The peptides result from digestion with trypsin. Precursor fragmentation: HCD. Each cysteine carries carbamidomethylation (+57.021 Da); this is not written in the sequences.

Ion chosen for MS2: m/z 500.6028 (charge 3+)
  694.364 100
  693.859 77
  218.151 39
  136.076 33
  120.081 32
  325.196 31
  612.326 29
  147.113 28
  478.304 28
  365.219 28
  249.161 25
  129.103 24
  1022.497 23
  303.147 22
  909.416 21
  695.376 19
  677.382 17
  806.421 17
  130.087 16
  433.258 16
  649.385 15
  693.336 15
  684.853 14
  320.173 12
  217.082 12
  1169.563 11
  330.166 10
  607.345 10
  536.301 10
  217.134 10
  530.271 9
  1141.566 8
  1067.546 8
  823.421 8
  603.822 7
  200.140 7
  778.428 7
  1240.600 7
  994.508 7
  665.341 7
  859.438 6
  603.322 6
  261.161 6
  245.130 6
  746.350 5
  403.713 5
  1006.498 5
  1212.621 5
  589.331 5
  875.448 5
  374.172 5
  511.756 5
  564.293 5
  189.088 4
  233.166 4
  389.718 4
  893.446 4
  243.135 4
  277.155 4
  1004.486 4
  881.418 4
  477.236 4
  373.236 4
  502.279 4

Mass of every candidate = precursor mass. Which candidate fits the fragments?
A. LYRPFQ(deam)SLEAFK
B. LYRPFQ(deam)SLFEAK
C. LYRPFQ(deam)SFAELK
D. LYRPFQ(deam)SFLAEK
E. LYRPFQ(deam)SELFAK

Option E, LYRPFQ(deam)SELFAK.

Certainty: 0.99
Fragment annotation: 120.081 [immonium F], 129.103 [y1-H2O], 130.087 [y1-NH3], 136.076 [immonium Y], 147.113 [y1], 189.088 [internal Q(deam)S-CO], 200.140 [y2-H2O], 217.082 [internal Q(deam)S], 217.134 [b3²⁺], 218.151 [y2], 233.166 [internal LF-CO], 243.135 [internal EL], 245.130 [internal PF], 249.161 [a2], 261.161 [internal LF], 277.155 [b2], 320.173 [internal YR], 330.166 [internal SEL], 365.219 [y3], 374.172 [internal PFQ(deam)], 403.713 [b6²⁺], 433.258 [b3], 477.236 [y8-NH3²⁺], 478.304 [y4], 511.756 [b8²⁺], 530.271 [internal RPFQ(deam)], 564.293 [internal YRPF], 589.331 [y5-H2O], 603.322 [y10-H2O²⁺], 603.822 [y10-H2O²⁺ isotope], 607.345 [y5], 612.326 [y10²⁺], 649.385 [a5], 677.382 [b5], 684.853 [y11-H2O²⁺], 693.859 [y11²⁺], 694.364 [y11²⁺ isotope], 778.428 [a6], 806.421 [b6], 823.421 [y7], 875.448 [b7-H2O], 893.446 [b7], 994.508 [a8], 1004.486 [b8-H2O], 1022.497 [b8], 1067.546 [y9]